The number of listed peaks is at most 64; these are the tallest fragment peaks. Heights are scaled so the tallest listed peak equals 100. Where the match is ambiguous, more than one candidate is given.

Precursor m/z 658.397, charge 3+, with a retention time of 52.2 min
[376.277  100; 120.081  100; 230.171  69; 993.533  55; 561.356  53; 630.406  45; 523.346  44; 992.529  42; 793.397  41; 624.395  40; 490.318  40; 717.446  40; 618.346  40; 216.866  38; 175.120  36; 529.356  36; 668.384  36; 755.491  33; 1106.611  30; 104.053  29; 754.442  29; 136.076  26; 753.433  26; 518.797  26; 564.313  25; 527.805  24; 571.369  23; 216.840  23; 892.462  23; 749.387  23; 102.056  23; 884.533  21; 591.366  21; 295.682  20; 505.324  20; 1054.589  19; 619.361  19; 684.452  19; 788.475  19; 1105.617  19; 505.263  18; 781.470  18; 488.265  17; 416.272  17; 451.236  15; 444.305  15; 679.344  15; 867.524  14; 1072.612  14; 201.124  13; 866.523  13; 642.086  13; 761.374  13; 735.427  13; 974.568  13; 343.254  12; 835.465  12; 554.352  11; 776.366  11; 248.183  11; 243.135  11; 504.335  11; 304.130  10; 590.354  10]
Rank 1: [TMT6plex]-LLDLAETSLAGVANK[TMT6plex] (very strong, 99%)
Modified residues: a TMT 6/10/11-plex tag on the N-terminus and a TMT 6/10/11-plex tag on K15 | Elemental formula: C82[13C]8H155N19[15N]2O27 | Bonds covered: 11 of 14 | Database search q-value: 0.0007 | Peptide ends: one end was not made by the enzyme
Fragment assignments: immonium E = 102.06; cleaved tag = 230.17; b1 = 343.25; y1 = 376.28; y2 = 490.32; y3 = 561.36; b3 = 571.37; b4 = 684.45; y5 = 717.45; b5 = 755.49; y6 = 788.48; b6-H2O = 866.52; b6-H2O isotope = 867.52; b6 = 884.53; b8-H2O = 1054.59; b8 = 1072.61

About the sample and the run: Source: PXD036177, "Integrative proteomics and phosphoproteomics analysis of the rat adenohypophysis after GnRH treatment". The sample analysed here came from Rattus norvegicus. Experimental condition: material: adenohypophysis; multiplexed conditions: negative control and GnRH (gonadorelin) treated. Protease used: trypsin. Instrument and fragmentation method: Q Exactive HF, HCD.